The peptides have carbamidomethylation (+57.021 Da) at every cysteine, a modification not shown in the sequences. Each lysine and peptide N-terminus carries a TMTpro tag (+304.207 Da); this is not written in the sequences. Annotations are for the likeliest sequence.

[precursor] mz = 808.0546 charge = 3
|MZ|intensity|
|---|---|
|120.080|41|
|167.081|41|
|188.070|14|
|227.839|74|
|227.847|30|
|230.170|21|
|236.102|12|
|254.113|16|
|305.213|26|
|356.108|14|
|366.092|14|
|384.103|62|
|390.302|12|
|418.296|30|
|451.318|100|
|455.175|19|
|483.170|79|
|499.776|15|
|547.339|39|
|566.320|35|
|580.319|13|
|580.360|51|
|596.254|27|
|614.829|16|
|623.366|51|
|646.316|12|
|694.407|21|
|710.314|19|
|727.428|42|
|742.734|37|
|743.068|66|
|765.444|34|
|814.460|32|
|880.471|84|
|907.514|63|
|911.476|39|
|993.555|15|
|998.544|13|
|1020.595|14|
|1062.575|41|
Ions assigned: 451.318 is y1 +K; 580.360 is y2 +E; 727.428 is y3 +F; 814.460 is y4 +S; 998.544 is y6 +PS; 499.776 is y6^2; 418.296 is b1 +I; 547.339 is b2 +E; 694.407 is b3 +F; 765.444 is b4 +A; 880.471 is b5 +D; 993.555 is b6 +L; 1062.575 is b7-98; 390.302 is a1; 120.080 is imm. F; 305.213 is cleaved tag
Rank 1: IEFADLS[+79.9663]PS[+79.9663]PSSFEK
Chance of being right: 99%
Calculated monoisotopic mass: 2421.1403 Da; Error: +0.7 ppm; Share of listed intensity explained: 43%; Bond coverage: 11 of 14; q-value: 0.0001; Protein match: FYVE, RhoGEF and PH domain-containing protein 6 (FGD6, Q6ZV73); Protein's organism: Homo sapiens; Measured neutral mass: 2421.142 Da; Order not shown by the fragments: S7-S9, P10-S11

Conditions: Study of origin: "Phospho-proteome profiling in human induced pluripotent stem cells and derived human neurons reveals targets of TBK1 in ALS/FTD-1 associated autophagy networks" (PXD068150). The sample comes from Homo sapiens. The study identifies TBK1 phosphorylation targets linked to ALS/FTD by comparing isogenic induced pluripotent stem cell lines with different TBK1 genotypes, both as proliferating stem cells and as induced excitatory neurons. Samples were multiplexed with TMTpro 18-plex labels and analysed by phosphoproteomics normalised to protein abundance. Sample conditions: method: TMTpro 18-plex, Orbitrap HCD MS2. Digestion of the proteins employed trypsin. Fragmentation type: HCD.